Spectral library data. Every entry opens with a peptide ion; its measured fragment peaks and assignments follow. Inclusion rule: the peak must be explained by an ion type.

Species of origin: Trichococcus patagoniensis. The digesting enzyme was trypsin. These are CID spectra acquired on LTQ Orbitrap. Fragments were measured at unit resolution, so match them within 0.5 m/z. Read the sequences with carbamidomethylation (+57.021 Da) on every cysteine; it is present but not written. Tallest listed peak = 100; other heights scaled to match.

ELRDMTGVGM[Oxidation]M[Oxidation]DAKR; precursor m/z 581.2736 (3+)
420.80, 31% = y7 2+
470.31, 7% = y8 2+
538.48, 96% = y14 3+
549.13, 41% = y10 2+
554.07, 100% = b10 2+
636.19, 8% = y5
803.22, 21% = b7
840.30, 19% = y7
902.28, 29% = b8
959.47, 11% = b9
Reliability: 0.99

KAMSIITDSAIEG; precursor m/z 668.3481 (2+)
204.92, 4% = y2
531.09, 13% = b5
566.18, 14% = b11 2+
630.51, 92% = b12 2+
644.10, 27% = b6
692.03, 19% = y7
745.20, 10% = b7
805.03, 17% = y8
860.31, 8% = b8
1018.27, 36% = b10
1131.29, 100% = b11
Reliability: 0.99

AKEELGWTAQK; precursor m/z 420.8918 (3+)
130.17, 56% = y1-NH3
317.13, 42% = y5 2+
336.65, 30% = y6-H2O 2+
345.93, 77% = y6 2+
402.14, 44% = y7 2+
407.56, 93% = b7 2+
447.31, 100% = y4
458.15, 58% = b4 or b8 2+
571.34, 45% = b5
633.28, 37% = y5
690.26, 31% = y6
814.30, 29% = b7
Reliability: 0.99

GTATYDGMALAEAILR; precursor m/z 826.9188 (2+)
383.23, 27% = y3-H2O
522.83, 30% = y10 2+
601.42, 30% = y5
648.40, 49% = b7-H2O
672.68, 32% = y6
712.28, 79% = y13 2+
748.10, 23% = y14 2+
768.53, 19% = y7-NH3
779.33, 67% = b8-H2O
785.56, 47% = y7
856.59, 80% = y8
987.49, 21% = y9
1044.34, 100% = y10
1159.91, 68% = y11
Reliability: 0.99

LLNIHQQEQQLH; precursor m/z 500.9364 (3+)
524.26, 9% = y8 2+
580.82, 13% = y9 2+
637.88, 100% = y10 2+
673.37, 3% = b11 2+
694.03, 24% = y11 2+
Reliability: 0.99

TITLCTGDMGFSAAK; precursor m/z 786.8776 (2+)
298.15, 8% = b3-H2O
315.99, 7% = b3
376.21, 10% = y4
523.32, 10% = y5
571.01, 17% = b5-H2O
572.65, 22% = y11 2+
580.23, 22% = y6
589.00, 8% = b5
620.15, 7% = y12-H2O 2+
670.60, 19% = y13-H2O 2+
672.06, 14% = b6-H2O
679.67, 94% = y13 2+
711.19, 21% = y7
777.78, 48% = precursor-H2O 2+
826.10, 13% = y8
862.01, 15% = b8
883.29, 49% = y9
975.09, 18% = b9-H2O
984.15, 76% = y10
993.16, 15% = b9
1144.43, 100% = y11
1179.18, 14% = b11-H2O
1197.08, 12% = b11
1257.43, 31% = y12
1266.30, 8% = b12-H2O
1337.29, 12% = b13-H2O
1358.36, 45% = y13
1426.17, 9% = b14
Reliability: 0.99